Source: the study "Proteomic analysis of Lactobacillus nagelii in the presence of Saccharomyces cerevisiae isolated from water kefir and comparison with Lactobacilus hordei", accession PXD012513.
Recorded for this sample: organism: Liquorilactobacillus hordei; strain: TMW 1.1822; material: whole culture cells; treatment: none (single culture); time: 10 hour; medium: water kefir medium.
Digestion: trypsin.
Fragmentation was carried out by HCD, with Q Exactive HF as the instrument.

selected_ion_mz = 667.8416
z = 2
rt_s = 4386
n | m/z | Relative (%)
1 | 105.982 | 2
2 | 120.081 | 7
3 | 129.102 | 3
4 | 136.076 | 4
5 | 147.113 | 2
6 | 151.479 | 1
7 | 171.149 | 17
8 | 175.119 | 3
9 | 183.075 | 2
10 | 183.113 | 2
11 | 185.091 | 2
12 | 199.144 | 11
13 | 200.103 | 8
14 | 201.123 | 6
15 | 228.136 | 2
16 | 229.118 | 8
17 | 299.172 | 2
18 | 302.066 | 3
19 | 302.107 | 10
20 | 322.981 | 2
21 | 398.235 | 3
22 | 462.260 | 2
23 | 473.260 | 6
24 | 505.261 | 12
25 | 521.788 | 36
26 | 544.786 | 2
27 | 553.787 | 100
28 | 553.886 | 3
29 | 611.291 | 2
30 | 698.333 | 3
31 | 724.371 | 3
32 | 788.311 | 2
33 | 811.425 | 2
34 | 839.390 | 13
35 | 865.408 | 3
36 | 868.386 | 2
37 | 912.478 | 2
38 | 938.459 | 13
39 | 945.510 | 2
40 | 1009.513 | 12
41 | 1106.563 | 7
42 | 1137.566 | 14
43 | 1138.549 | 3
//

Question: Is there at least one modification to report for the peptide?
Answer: Yes: oxidation on M8.

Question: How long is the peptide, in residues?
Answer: 11 residues.

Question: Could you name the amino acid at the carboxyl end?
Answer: Residue: arginine (R).

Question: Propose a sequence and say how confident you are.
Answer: {"IDPPTLQM(ox)TFR": "99%"}

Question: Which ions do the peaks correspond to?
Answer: F immonium at 120.081, y(1) at 175.119, a(2) at 201.123, b(2) at 229.118, y(8)-64^2 at 473.260, y(8)^2 at 505.261, y(9)-64^2 at 521.788, y(9)-18^2 at 544.786, y(9)^2 at 553.787, y(10)^2 at 611.291, y(5) at 698.333, y(6) at 811.425, y(7) at 912.478, y(8)-64 at 945.510, y(8) at 1009.513, y(9) at 1106.563

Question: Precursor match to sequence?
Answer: Compared with the calculated m/z (667.8423), the error amounts to -1.0 ppm.